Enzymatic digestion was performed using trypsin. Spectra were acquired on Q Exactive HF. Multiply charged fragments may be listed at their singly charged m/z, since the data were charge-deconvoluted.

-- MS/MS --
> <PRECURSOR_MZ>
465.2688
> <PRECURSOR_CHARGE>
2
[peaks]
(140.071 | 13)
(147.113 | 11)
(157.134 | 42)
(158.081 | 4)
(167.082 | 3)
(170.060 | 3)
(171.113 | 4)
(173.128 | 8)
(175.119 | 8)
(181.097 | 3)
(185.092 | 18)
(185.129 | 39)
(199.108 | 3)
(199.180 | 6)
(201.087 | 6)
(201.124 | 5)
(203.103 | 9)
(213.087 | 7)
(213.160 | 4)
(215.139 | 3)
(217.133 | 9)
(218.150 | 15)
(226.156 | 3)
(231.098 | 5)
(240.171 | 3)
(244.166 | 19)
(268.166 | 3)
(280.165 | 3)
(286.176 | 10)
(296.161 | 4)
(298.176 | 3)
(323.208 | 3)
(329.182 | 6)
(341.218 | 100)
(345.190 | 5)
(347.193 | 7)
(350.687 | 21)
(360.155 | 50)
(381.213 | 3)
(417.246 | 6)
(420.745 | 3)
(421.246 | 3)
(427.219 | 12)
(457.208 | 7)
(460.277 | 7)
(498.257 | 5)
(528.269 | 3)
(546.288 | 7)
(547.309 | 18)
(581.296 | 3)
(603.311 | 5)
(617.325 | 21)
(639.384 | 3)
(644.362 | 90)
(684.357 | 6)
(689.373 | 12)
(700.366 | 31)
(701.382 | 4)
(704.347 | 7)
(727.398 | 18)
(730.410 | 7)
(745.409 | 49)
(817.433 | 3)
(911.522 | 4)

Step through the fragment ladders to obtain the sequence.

The precursor's neutral mass is 928.523 Da, given m/z 465.2688 and charge 2+.

y-ion ladder, read starting at the C-terminus, from H2O plus a proton (19.018):
y1 147.113: +128.095 = K
y2 218.150: +71.037 = A
y3 347.193: +129.043 = E
y4 460.277: +113.084 = L/I
y5 547.309: +87.032 = S
y6 644.362: +97.053 = P
y7 745.409: +101.047 = T
The last y ion falls 184.12 short of MH+, which corresponds to possibly A + L/I

Start at 1.007 (a proton) and follow the b series from the N-terminus:
b2 185.129: +184.122 = possibly A + L/I
b3 286.176: +101.047 = T

These steps get as far as <184.122>TPSLEAK, leaving the gaps open. Read L as L or I.

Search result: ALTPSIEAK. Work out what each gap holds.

184.122 Da is AL, whose residues add up to 184.121.
Its calculated mass is 928.523 Da, and the precursor gives 928.523.

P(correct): 0.99
Matched peaks: 147.113 (y1), 218.150 (y2), 347.193 (y3), 460.277 (y4), 547.309 (y5), 644.362 (y6), 745.409 (y7), 185.129 (b2), 286.176 (b3), 201.124 (y2-NH3), 329.182 (y3-H2O), 727.398 (y7-H2O), 420.745 (y8-H2O++), 268.166 (b3-H2O), 157.134 (a2), 167.082 (internal-PS-H2O), 171.113 (internal-TP-CO), 181.097 (internal-TP-H2O), 185.092 (internal-PS), 199.108 (internal-TP), 201.087 (internal-EA), 215.139 (internal-LT), 280.165 (internal-PSI-H2O), 298.176 (internal-PSI), 427.219 (internal-PSIE), 498.257 (internal-PSIEA), 421.246 (y8-H2O++ M+1)